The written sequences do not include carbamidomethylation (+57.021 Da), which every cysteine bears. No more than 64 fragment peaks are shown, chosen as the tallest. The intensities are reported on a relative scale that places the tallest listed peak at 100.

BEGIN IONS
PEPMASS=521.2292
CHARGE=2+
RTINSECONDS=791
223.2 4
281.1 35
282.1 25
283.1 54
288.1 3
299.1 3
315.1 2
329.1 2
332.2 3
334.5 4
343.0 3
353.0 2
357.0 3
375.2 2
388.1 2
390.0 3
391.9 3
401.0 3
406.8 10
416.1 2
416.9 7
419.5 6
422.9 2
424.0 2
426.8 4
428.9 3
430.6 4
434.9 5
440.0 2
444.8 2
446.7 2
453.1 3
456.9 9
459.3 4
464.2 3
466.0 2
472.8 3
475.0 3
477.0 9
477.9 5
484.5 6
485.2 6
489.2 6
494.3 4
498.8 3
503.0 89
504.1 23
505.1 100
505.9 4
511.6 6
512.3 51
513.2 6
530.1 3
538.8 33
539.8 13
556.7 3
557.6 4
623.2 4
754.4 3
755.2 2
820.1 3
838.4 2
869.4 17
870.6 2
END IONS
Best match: ATDSM[Oxidation]TSQGK (confidence 99%)
Modified residues: oxidation on M5 | Elemental formula: C39H68N12O19S | Mass error: -0.6 ppm | Share of listed intensity explained: 15% | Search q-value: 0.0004 | Stretches of unproven order: A1-T2, M5-T6, G9-K10
What each peak is:
332.2 y3+
754.4 y7+
869.4 y8+
288.1 b3+
375.2 b4+
623.2 b6+
838.4 b8+
477.0 y9-H2O++
512.3 precursor-H2O++
870.6 y8+ isotope

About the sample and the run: The analysed material came from Escherichia coli. Sample details: method: C18 nanoLC, Orbitrap Fusion Lumos, positive mode, DDA CID. The peptides result from digestion with trypsin. The peptide ions were fragmented by CID. The fragment scans are low resolution (about ±0.5 m/z).